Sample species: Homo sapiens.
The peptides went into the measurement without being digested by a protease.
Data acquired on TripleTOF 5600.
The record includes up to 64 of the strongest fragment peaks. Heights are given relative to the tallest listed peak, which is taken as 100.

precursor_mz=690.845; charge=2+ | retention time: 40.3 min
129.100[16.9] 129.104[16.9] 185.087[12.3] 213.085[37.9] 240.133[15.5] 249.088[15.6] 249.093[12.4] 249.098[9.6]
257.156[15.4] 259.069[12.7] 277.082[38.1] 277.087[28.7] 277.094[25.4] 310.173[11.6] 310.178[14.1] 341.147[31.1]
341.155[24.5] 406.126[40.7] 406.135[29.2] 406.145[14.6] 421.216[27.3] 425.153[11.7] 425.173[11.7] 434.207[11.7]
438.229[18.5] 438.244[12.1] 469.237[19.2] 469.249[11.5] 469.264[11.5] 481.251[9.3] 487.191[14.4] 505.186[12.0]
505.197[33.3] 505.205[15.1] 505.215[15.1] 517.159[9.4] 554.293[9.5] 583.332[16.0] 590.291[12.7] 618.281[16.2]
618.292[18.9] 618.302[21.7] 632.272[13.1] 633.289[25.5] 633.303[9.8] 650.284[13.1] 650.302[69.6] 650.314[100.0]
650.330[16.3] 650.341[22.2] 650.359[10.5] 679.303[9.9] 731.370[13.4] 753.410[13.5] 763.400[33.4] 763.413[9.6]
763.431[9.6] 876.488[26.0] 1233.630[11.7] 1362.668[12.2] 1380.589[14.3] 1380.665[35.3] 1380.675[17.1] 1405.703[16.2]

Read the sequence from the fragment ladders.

The 2+ precursor at m/z 690.845 corresponds to a neutral mass of 1379.675 Da.

Here is the y series, read from the C-terminus and starting from water plus a proton (19.018):
y2 310.178: +291.160 = a gap that could be K + Y
y3 438.229: +128.051 = Q
y5 650.314: +212.085 = a gap that could be D + P
y6 763.400: +113.086 = L/I
y7 876.488: +113.088 = L/I
y 1233.630: +357.142 = unidentified residues
What is left from the last y ion to MH+: 147.05 = M(+15.99)

With a proton (1.007) as the starting point, the b ladder from the N-terminus reads:
b2 277.087: +276.080 = a gap that could be E + M(+15.99)
b3 406.126: +129.039 = E
b4 505.197: +99.071 = V
b5 618.281: +113.084 = L/I
b6 731.370: +113.089 = L/I

b 277.087 plus y 1233.630 differs from the neutral mass plus two protons by 129.03 = E

Reading, N- to C-terminus: M[+15.9949]EEVLL<gap 212.085>Q<gap 291.160> (unresolved stretches are given as masses). L = Leu or Ile.

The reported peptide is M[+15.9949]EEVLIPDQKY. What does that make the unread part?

212.085 = PD (calculated 212.080)
291.160 = KY (calculated 291.158)
The peptide's calculated mass is 1379.664 Da.

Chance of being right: 99%
Marked peaks: {"b2-CH4SO": 213.085, "a2": 249.088, "b2": 277.087, "y2": 310.178, "internal PDQ": 341.147, "b3": 406.126, "y3-NH3": 421.216, "y3": 438.229, "b4-H2O": 487.191, "b4": 505.197, "b5": 618.281, "y5-NH3": 633.289, "y5": 650.314, "b6": 731.370, "y6": 763.400, "y7": 876.488, "y10": 1233.630, "precursor": 1380.675}